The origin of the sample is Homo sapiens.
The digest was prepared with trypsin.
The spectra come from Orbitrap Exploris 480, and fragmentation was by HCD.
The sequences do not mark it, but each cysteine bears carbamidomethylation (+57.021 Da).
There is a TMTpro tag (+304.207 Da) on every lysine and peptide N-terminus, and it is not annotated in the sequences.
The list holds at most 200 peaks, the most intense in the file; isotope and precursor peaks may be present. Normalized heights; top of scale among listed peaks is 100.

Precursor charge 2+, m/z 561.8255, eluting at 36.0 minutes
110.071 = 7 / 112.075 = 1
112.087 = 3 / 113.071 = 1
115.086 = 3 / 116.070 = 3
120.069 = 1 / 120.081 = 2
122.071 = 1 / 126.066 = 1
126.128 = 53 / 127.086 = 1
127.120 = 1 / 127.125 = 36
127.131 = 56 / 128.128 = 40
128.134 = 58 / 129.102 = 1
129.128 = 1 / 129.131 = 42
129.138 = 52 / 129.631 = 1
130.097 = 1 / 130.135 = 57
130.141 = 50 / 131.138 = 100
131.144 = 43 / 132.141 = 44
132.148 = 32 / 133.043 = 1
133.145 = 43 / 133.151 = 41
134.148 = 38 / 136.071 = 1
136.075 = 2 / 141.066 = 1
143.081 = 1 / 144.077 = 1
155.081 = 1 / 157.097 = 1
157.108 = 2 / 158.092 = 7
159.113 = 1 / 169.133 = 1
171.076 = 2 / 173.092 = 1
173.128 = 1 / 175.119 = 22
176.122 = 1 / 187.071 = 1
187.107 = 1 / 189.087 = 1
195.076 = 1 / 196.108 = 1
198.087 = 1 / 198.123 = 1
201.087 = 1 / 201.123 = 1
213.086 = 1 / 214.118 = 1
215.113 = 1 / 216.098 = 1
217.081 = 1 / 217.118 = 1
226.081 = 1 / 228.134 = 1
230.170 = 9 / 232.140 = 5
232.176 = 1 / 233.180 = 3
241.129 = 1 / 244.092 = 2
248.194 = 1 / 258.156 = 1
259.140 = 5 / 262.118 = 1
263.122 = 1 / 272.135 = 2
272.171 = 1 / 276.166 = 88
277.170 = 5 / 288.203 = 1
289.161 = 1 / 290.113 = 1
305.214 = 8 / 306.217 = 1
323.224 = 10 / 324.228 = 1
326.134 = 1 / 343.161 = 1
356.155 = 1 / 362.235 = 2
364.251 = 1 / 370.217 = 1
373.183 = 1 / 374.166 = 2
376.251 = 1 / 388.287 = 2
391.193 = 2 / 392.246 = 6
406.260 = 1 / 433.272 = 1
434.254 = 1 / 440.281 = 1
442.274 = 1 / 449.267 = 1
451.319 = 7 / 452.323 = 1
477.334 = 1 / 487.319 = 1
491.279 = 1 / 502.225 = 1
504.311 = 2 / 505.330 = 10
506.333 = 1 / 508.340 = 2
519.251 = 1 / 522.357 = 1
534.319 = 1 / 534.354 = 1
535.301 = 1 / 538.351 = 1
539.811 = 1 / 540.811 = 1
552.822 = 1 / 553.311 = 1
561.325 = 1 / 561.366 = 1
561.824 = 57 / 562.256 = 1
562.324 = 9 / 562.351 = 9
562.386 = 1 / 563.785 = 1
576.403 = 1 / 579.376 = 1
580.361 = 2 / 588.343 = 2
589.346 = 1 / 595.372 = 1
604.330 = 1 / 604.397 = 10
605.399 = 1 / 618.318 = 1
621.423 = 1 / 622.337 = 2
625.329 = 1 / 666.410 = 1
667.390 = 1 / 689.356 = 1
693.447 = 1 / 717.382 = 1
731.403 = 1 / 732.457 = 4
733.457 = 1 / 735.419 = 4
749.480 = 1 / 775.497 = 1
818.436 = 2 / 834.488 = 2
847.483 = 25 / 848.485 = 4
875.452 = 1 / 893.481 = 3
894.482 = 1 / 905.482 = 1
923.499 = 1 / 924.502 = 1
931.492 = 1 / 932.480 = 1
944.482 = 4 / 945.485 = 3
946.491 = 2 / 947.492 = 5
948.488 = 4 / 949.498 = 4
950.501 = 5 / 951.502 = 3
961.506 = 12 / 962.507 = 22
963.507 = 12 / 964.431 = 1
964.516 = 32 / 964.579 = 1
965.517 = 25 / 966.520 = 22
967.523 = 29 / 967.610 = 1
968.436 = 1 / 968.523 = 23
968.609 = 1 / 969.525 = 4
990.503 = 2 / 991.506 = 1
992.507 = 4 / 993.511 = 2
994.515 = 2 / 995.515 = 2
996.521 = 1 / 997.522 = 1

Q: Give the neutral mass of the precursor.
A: Result 1121.636 Da; calc: (m/z − 1.00728) × 2.

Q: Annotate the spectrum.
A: y_1 +R 175.119; y_2 +T 276.166; y_3 +D 391.193; y_4 +Q 519.251; y_5 +V 618.318; y_6 +L 731.403; b_1 +S 392.246; b_2 +L 505.330; b_3 +V 604.397; b_4 +Q 732.457; b_5 +D 847.483; y_1-H2O 157.108; y_1-NH3 158.092; y_2-H2O 258.156; y_2-NH3 259.140; y_3-H2O 373.183; y_3-NH3 374.166; y_4-NH3 502.225; b_2-H2O 487.319; a_1 364.251; a_2 477.334; a_3 576.403; precursor-H2O²⁺ 552.822; precursor-NH3²⁺ 553.311; precursor²⁺ 561.824; int DT-CO 189.087; int QD-CO 216.098; int DT 217.081; int VQ 228.134; int QD 244.092; int VQD 343.161; immonium R-NH3 112.087; whole tag 305.214; tag reporter 126.128; tag reporter 127.120; tag reporter 127.125; tag reporter 127.131; tag reporter 128.128; tag reporter 128.134; tag reporter 129.128; tag reporter 129.131; tag reporter 129.138; tag reporter 130.135; tag reporter 130.141; tag reporter 131.138; tag reporter 131.144; tag reporter 132.141; tag reporter 132.148; tag reporter 133.145; tag reporter 133.151; tag reporter 134.148; y_1 13C 176.122; y_2 13C 277.170; whole tag 13C 306.217; b_2 13C 506.333; precursor²⁺ 13C 562.324; b_3 13C 605.399; b_4 13C 733.457; b_5 13C 848.485

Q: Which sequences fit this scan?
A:
#1 SLVQDTR - confident, 99%

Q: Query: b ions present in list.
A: b1, b2, b3, b4 and b5.

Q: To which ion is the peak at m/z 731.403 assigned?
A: For m/z 731.403, the assignment is y_6: the last 6 residues (LVQDTR), charge 1+.

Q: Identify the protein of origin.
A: Adipocyte enhancer-binding protein 1 (AEBP1, Q8IUX7), residues 655 to 661.

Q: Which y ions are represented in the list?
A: y1, y2, y3, y4, y5 and y6.